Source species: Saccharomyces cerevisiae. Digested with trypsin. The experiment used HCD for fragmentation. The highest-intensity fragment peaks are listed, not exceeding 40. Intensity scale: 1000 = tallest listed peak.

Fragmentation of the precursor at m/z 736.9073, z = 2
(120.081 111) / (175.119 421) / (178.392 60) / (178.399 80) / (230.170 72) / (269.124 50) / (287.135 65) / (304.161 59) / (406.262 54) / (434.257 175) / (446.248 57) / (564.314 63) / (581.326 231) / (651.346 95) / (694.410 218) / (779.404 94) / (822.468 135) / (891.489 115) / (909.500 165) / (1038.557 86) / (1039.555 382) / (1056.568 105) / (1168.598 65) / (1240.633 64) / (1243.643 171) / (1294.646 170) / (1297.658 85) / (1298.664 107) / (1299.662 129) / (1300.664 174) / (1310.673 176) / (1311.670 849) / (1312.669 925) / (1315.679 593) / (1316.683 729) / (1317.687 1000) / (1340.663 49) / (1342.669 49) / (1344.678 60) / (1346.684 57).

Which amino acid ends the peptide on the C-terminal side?
Arginine, i.e. R.

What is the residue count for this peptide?
9 residues in total.

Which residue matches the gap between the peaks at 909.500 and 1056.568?
With a residue mass of 147.068, phenylalanine (F) matches the gap of 147.068.

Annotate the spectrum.
175.119 (y1 +R), 304.161 (y2 +E), 564.314 (y4 +FI), 651.346 (y5 +S), 779.404 (y6 +Q), 1039.555 (y8 +FI), 434.257 (b1 +[TMTpro]-E), 581.326 (b2 +F), 694.410 (b3 +I), 822.468 (b4 +Q), 909.500 (b5 +S), 1056.568 (b6 +F), 287.135 (y2-NH3), 891.489 (b5-H2O), 1038.557 (b6-H2O), 406.262 (a1), 120.081 (F immonium)

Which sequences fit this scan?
{"[TMTpro]-EFIQSFIER": "99%"}

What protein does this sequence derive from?
Translation machinery-associated protein 16 (TMA16, Q08687), residues 86 to 94.

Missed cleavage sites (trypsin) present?
None were missed.

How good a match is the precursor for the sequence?
With a calculated m/z of 736.9071, the error comes to +0.3 ppm.

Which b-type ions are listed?
b1, b2, b3, b4, b5 and b6.